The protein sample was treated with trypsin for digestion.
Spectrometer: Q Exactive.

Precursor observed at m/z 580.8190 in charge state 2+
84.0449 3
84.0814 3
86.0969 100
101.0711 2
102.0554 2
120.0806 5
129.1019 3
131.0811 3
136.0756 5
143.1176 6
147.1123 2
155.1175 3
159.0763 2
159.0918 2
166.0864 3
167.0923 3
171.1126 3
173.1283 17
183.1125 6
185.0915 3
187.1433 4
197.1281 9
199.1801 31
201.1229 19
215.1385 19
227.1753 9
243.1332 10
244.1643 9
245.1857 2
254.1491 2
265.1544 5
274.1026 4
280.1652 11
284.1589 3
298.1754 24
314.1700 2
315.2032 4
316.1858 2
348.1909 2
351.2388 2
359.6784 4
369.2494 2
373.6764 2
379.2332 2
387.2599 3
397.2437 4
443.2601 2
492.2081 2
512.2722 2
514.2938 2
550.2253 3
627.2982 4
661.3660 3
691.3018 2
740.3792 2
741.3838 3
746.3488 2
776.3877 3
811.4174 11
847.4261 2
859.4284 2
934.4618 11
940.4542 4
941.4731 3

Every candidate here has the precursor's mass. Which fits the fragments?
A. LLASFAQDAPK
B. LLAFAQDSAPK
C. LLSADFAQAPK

LLSADFAQAPK (C).

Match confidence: confident
Annotated peaks: [(84.04, "imm(Q-NH3)"), (84.08, "imm(K-NH3)"), (86.10, "imm(L/I)"), (101.07, "imm(Q)"), (120.08, "imm(F)"), (129.10, "y1-H2O"), (131.08, "int SA-CO"), (147.11, "y1"), (159.08, "int SA"), (173.13, "int LS-CO"), (183.11, "int LS-H2O"), (199.18, "a2"), (201.12, "int LS"), (227.18, "b2"), (244.16, "y2"), (274.10, "int SAD"), (298.18, "y3-NH3"), (315.20, "y3"), (443.26, "y4"), (514.29, "y5"), (661.37, "y6"), (776.39, "y7"), (847.43, "y8"), (934.46, "y9")]